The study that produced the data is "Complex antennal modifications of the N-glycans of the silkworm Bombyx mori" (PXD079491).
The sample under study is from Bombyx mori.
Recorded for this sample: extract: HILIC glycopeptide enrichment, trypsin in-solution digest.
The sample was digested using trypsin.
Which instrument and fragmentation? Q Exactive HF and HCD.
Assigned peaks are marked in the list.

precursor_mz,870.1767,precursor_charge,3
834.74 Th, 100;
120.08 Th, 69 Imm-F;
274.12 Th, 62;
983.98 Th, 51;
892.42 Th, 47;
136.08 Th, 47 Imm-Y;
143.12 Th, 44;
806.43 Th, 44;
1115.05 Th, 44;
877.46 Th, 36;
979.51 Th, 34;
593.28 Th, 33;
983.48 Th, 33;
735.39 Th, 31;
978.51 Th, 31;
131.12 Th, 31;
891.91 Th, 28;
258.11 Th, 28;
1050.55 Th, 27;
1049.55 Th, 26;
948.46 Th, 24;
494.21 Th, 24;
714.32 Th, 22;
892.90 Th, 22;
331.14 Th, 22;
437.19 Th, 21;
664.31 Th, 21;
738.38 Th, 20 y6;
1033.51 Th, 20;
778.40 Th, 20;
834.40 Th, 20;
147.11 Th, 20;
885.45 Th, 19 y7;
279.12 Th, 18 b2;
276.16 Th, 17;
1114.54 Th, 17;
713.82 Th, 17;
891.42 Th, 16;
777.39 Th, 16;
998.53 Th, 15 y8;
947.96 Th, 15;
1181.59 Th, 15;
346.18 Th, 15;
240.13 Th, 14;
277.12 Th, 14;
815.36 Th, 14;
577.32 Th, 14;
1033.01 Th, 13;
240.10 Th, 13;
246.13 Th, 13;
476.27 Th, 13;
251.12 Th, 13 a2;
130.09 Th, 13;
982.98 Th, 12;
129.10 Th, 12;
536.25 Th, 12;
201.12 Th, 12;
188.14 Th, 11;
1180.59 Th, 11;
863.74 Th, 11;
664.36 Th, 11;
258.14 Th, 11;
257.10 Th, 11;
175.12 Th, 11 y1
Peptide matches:
#1 MFIPIILVVVC[Carbamidomethyl]VLLLFYSIAER: uncertain
Neutral mass: 2607.508 Da
Likely co-fragmented peptide: LC[Carbamidomethyl]YVALDFEQEMQTAAASTSLEK/3 at m/z 869.08, with 147.11 (y1), 274.12 (b2), 276.16 (y2), 437.19 (b3), 476.27 (y4), 536.25 (b4), 577.32 (y5), 735.39 (y7), 806.43 (y8), 877.46 (y9), 978.51 (y10)